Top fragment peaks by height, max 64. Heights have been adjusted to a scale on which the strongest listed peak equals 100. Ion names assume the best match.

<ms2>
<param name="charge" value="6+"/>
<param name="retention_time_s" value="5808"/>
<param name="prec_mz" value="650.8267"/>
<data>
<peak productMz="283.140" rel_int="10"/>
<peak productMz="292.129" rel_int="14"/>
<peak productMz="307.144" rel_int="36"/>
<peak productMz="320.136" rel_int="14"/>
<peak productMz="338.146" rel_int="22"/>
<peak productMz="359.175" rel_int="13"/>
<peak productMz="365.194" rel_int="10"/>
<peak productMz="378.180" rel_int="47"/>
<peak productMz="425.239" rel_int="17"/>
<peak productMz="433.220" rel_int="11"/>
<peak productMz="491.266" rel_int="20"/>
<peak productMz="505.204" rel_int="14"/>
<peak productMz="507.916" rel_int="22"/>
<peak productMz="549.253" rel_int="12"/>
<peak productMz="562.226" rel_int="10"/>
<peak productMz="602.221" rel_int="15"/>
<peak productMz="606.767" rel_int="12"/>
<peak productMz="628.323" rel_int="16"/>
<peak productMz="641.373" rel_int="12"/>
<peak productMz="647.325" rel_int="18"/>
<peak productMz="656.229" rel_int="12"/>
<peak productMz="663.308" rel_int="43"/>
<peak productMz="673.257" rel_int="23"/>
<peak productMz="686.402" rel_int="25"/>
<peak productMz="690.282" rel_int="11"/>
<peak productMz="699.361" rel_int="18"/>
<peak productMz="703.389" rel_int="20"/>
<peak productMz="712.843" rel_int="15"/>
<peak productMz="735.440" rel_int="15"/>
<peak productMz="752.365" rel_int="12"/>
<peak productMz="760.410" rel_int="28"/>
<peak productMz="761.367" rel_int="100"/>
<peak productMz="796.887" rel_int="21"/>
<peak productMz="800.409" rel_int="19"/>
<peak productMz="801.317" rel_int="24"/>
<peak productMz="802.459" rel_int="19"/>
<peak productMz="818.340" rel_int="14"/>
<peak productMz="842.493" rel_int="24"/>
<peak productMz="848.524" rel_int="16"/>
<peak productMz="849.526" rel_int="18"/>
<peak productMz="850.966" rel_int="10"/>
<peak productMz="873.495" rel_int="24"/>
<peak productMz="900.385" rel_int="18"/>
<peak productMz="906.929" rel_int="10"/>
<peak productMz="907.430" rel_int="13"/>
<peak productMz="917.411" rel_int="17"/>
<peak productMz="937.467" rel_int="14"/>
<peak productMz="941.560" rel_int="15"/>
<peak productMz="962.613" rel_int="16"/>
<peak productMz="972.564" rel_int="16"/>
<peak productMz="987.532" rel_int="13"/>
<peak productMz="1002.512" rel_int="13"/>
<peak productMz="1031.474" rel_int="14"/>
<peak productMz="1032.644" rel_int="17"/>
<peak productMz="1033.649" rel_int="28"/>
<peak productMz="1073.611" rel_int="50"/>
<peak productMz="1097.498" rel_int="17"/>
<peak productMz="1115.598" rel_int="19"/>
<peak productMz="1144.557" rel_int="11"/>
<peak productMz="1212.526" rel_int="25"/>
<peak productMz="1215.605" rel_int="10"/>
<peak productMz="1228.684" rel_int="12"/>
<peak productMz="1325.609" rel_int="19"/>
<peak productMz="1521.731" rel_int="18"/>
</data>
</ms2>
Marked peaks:
mz,ion
307.144,y2 +C[Carbamidomethyl]K
378.180,y3 +A
491.266,y4 +I
628.323,y5 +H
699.361,y6 +A
800.409,y7 +T
937.467,y8 +H
1097.498,y9 +C[Carbamidomethyl]
549.253,y9++
1212.526,y10 +D
606.767,y10++
1325.609,y11 +L
663.308,y11++
712.843,y12++ +V
1521.731,y13 +P
761.367,y13++
507.916,y13+++
796.887,y14++ +A
906.929,y16++ +GY
505.204,b5
690.282,b7 +NA
818.340,b8 +Q
917.411,b9 +V
752.365,y13-H2O++
602.221,b6-NH3
673.257,b7-NH3
801.317,b8-NH3
900.385,b9-NH3
283.140,int(PGQ)
292.129,int(AGY)
365.194,int(LNH)
425.239,int(PVLD)
907.430,y16++ 13C
Candidate sequences:
1. GADNFNAQVIILNHPGQINAGYAPVLDC[Carbamidomethyl]HTAHIAC[Carbamidomethyl]K | very strong
Calculated mass: 3898.8995 Da | Error: +4.4 ppm | Explained intensity: 56% | Precursor neutral mass: 3898.917 Da | Order not shown by the fragments: G1-F5, N6-A7, I10-A20, G21-Y22, C35-K36

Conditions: Source species: Dicentrarchus labrax. Experimental condition: material: liver; time: 85 days of feeding. Enzyme used for proteolysis: trypsin. Mass spectrometer: Q Exactive.